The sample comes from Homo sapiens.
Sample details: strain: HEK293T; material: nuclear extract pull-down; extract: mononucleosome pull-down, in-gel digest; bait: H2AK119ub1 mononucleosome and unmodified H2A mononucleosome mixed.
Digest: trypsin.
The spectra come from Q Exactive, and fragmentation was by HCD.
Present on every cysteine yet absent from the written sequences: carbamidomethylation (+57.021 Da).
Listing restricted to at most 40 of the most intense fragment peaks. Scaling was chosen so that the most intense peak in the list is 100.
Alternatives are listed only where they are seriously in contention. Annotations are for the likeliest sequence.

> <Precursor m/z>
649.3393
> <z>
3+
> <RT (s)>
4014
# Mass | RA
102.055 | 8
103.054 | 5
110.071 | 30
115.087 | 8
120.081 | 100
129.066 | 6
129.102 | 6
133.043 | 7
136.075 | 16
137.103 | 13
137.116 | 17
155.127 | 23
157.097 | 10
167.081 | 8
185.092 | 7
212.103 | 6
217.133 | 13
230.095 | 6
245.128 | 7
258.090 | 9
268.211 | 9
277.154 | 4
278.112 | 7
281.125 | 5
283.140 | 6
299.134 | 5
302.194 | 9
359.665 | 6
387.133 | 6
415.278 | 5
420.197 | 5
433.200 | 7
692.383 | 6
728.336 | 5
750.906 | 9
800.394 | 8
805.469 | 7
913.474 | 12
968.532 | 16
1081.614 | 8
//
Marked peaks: {"immonium H": 110.071, "immonium F": 120.081, "immonium Y": 136.075, "y1-H2O": 137.116, "y1": 155.127, "PS-CO internal": 157.097, "PS-H2O internal": 167.081, "PS internal": 185.092, "NP internal": 212.103, "a2": 217.133, "b2": 245.128, "y2": 268.211, "IY internal": 277.154, "YN internal": 278.112, "PSN-H2O internal": 281.125, "PNA internal": 283.140, "PSN internal": 299.134, "y3": 415.278, "PNAH internal": 420.197, "b8(2+)": 433.200, "y5": 692.383, "b7": 728.336, "y12(2+)": 750.906, "y6": 805.469, "y7": 968.532, "y8": 1081.614}
Interpretation: FPSNPNAHIYLYNFLK[+8.0142]
Probability correct: 0.99
Mods: a heavy SILAC label on K16
Elemental formula: C88[13C]6H132N20[15N]2O23
Share of listed intensity explained: 75%
Bonds covered: 10 of 15
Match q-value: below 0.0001
From protein: TATA box-binding protein-associated factor RNA polymerase I subunit A (TAF1A, Q15573)
Location: 269-284
Organism: Homo sapiens
Residues the ladder does not order: F1-P2, S3-N4, P5-A7, Y12-N13